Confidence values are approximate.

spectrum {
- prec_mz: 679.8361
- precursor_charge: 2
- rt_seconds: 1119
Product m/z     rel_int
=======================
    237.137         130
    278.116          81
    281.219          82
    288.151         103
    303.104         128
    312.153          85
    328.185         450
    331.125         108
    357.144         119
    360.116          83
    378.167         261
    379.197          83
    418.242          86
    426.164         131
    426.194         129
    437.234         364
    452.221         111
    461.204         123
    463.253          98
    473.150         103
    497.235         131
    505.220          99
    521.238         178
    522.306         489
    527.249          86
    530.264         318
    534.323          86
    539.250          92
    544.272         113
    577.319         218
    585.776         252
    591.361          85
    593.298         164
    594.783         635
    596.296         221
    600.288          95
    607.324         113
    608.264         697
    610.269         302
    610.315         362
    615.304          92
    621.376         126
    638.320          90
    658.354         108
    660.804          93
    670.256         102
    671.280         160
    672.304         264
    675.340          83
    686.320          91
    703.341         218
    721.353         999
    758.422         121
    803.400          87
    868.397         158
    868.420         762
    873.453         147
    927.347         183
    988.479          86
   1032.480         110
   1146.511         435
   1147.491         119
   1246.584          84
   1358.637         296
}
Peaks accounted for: 521.238 -> y(4) | 608.264 -> y(5) +S | 721.353 -> y(6) +I | 868.420 -> y(7) +F | 1146.511 -> y(9) +DY | 328.185 -> b(3) +LVD | 638.320 -> b(5) +YF | 703.341 -> y(6)-H2O | 331.125 -> int SNE | 378.167 -> int VDY | 426.164 -> int DYF | 539.250 -> int DYFI
Peptide matches:
1. LVDYFISNEMK [very strong, 99%]
Calculated monoisotopic mass: 1357.6588 Da | Precursor error: -0.8 ppm | Explained intensity: 35% | Bond coverage: 6 of 10 | Source protein: Transcription factor MBP1 (MBP1, P39678) | Protein positions: 357-367 | Observed mass: 1357.658 Da

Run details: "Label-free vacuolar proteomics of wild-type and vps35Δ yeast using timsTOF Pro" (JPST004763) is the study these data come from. Sample from Saccharomyces cerevisiae. Conditions of this sample: strain: BY4741; material: isolated vacuoles; genotype: vps35 deletion; time: stationary phase. The protease used was trypsin. MS/MS acquired on timsTOF Pro.